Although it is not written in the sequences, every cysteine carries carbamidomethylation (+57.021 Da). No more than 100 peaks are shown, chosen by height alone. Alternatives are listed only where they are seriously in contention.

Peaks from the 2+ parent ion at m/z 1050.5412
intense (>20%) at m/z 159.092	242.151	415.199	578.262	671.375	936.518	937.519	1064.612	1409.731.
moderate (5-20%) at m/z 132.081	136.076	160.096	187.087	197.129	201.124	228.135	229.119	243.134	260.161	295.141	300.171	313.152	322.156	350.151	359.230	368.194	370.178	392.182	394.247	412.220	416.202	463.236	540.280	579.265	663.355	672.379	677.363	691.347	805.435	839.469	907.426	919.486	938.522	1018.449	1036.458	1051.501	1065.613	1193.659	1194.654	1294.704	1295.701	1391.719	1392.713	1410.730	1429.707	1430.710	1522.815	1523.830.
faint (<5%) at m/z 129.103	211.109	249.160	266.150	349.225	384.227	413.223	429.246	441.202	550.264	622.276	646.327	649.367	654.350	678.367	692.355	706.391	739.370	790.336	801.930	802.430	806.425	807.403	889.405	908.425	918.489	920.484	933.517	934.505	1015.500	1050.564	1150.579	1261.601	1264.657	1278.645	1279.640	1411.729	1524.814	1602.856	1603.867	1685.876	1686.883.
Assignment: DLWYLDTEKPPAPSQVQL, very strong
Mods: none; Formula: C97H146N22O30; Calculated monoisotopic mass: 2099.0575 Da; Mass error: +4.9 ppm; Bonds covered: 13 of 17; Source protein: Host cell factor 2 (HCFC2, Q9Y5Z7); Residues: 348-365; Species: Homo sapiens
Identified fragments: {"260.161": "y2", "359.230": "y3", "671.375": "y6", "839.469": "y8", "936.518": "y9", "1064.612": "y10", "1193.659": "y11", "1294.704": "y12", "1409.731": "y13", "1522.815": "y14", "1685.876": "y15", "229.119": "b2", "415.199": "b3", "578.262": "b4", "691.347": "b5", "907.426": "b7", "1036.458": "b8", "1429.707": "b12", "807.403": "b14(2+)", "242.151": "y2-18", "243.134": "y2-17", "654.350": "y6-17", "919.486": "y9-17", "1391.719": "y13-18", "1392.713": "y13-17", "211.109": "b2-18", "889.405": "b7-18", "1018.449": "b8-18", "201.124": "a2", "550.264": "a4", "663.355": "a5", "228.135": "internal QV", "266.150": "internal PPA", "295.141": "internal PSQ-18", "300.171": "internal LW", "313.152": "internal PSQ", "322.156": "internal WY-28", "350.151": "internal WY", "392.182": "internal YLD", "394.247": "internal KPPA", "412.220": "internal PSQV", "463.236": "internal LWY", "540.280": "internal PSQVQ", "136.076": "immonium Y", "159.092": "immonium W", "160.096": "immonium W iso1", "413.223": "internal PSQV iso1", "416.202": "b3 iso1", "579.265": "b4 iso1", "672.379": "y6 iso1", "692.355": "b5 iso1", "908.425": "b7 iso1", "920.484": "y9-17 iso1", "937.519": "y9 iso1", "938.522": "y9 iso2", "1065.613": "y10 iso1", "1194.654": "y11 iso1", "1295.701": "y12 iso1", "1410.730": "y13 iso1", "1411.729": "y13 iso2", "1430.710": "b12 iso1", "1523.830": "y14 iso1", "1686.883": "y15 iso1"}

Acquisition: The sample comes from Homo sapiens. Fragmentation by HCD.